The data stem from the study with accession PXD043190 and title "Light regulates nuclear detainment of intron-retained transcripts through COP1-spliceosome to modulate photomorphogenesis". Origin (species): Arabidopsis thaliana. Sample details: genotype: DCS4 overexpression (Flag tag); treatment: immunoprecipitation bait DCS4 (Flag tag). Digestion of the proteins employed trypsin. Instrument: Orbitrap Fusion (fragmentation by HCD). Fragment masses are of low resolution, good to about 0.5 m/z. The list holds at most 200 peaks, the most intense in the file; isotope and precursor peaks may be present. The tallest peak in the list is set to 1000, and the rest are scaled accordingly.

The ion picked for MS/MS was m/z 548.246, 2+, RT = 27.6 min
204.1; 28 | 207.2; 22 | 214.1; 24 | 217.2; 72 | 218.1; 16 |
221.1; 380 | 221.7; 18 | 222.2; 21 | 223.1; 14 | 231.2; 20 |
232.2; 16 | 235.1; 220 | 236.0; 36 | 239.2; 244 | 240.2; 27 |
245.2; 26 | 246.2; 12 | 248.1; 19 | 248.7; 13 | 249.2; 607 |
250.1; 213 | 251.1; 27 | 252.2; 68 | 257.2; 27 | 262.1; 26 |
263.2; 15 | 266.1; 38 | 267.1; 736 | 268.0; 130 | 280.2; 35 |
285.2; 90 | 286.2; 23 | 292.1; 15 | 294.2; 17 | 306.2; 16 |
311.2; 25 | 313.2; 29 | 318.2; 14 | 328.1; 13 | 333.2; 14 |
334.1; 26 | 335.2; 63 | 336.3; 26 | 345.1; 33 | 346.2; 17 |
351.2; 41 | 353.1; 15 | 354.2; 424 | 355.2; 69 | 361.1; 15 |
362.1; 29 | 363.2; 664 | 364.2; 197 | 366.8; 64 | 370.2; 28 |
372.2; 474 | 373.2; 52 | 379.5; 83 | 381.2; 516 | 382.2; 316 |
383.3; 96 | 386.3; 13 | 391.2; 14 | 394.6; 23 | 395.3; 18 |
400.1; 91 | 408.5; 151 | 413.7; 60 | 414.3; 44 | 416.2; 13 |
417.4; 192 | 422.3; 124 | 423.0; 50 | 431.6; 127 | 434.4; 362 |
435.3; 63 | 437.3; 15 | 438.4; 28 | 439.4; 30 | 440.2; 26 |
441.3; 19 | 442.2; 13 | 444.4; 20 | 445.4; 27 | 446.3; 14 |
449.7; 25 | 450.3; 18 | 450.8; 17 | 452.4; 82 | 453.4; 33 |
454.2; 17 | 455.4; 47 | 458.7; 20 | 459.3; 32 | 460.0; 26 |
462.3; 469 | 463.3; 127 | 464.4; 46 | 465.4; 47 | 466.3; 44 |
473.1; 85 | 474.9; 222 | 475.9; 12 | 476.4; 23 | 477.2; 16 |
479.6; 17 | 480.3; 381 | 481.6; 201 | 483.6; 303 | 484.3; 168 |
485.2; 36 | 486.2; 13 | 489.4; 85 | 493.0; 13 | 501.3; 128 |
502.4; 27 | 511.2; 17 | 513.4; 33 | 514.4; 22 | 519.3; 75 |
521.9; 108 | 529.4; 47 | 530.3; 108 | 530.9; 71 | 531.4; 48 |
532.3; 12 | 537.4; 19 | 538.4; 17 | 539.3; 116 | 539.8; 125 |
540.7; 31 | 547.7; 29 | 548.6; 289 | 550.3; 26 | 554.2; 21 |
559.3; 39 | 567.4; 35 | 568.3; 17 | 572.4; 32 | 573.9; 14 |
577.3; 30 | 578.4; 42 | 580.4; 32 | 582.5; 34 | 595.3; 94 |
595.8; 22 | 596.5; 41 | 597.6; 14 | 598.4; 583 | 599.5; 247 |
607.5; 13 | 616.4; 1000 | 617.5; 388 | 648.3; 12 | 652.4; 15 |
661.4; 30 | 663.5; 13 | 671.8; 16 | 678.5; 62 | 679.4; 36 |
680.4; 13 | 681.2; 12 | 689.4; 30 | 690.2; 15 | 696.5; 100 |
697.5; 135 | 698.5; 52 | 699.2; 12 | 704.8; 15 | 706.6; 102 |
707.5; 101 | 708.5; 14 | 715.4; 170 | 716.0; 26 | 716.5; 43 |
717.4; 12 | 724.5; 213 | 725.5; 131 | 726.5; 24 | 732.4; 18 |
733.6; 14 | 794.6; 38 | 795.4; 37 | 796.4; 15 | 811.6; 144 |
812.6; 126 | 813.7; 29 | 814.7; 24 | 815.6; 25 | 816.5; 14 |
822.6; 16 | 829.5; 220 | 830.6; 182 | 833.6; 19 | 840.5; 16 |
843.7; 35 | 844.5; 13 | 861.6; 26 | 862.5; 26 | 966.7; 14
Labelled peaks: 616.4 = y5, 267.1 = b2, 363.2 = b3-H2O, 249.2 = b2-H2O, 381.2 = b3, 372.2 = y3, 462.3 = b4-H2O, 617.5 = y5 isotope, 480.3 = b4, 239.2 = a2, 829.5 = y7, 235.1 = y2, 724.5 = b6, 715.4 = y6, 725.5 = b6 isotope, 463.3 = b4-H2O isotope, 539.3 = precursor-H2O++, 706.6 = b6-H2O, 519.3 = y4, 373.2 = y3 isotope, 559.3 = b5-H2O, 577.3 = b5, 861.6 = b7
Candidate: EHNVPFHTD
Certainty: confident
Not ruled out: -
Elemental formula: C48H66N14O16
Intensity explained: 40%
Backbone bonds with an ion: 6 of 8
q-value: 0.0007
Precursor neutral mass: 1094.477 Da
Cleavage: one end was not made by the enzyme
Order not fixed by the main ion series: E1-H2, T8-D9